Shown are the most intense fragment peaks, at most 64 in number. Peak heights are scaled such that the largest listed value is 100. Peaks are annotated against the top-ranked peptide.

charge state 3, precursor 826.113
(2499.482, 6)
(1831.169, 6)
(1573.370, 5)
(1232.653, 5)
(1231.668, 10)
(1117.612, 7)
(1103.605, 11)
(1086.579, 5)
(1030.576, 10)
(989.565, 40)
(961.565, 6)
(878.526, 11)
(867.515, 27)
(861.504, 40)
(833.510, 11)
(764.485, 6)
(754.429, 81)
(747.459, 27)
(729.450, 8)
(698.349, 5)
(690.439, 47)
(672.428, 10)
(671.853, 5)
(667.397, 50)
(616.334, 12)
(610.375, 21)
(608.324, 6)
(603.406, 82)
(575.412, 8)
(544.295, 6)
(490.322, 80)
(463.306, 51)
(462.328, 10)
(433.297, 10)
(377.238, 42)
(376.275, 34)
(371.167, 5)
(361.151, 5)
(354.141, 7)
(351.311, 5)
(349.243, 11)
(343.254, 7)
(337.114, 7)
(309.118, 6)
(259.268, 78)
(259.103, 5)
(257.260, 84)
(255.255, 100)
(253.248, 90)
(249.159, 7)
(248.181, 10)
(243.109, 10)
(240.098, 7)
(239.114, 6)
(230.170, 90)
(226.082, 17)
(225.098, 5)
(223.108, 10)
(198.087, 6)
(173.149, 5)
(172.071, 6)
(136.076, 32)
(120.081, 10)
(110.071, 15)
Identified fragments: [(376.275, "y1 +K(+229.16)"), (463.306, "y2 +S"), (610.375, "y3 +F"), (667.397, "y4 +G"), (754.429, "y5 +S"), (867.515, "y6 +L"), (1030.576, "y7 +Y"), (1117.612, "y8 +S"), (377.238, "b1 +(+229.16)-F"), (490.322, "b2 +L"), (603.406, "b3 +L"), (690.439, "b4 +S"), (747.459, "b5 +G"), (861.504, "b6 +N"), (989.565, "b7 +Q"), (1103.605, "b8 +N"), (1231.668, "b9 +Q"), (672.428, "b4-H2O"), (729.450, "b5-H2O"), (1086.579, "b8-NH3"), (349.243, "a1"), (462.328, "a2"), (575.412, "a3"), (833.510, "a6"), (961.565, "a7"), (172.071, "GN internal"), (243.109, "NQ internal"), (259.103, "SGN internal"), (371.167, "QNQ internal"), (120.081, "F immonium"), (136.076, "Y immonium"), (230.170, "intact tag")]
Matches:
1. (+229.16)-FLLSGNQNQQSYLSGFSK(+229.16) [confident]
Modifications: a TMT 6/10/11-plex tag on the N-terminus and a TMT 6/10/11-plex tag on K18 | Calculated mass: 2475.3164 Da | Share of listed intensity explained: 61% | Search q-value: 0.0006 | Termini: one end was not made by the enzyme | Order not shown by the fragments: none

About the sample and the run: Sampled organism(s): Lathyrus oleraceus subsp. oleraceus. Conditions of this sample: material: seed protein isolate. The protease here was trypsin. Data were collected on Q Exactive.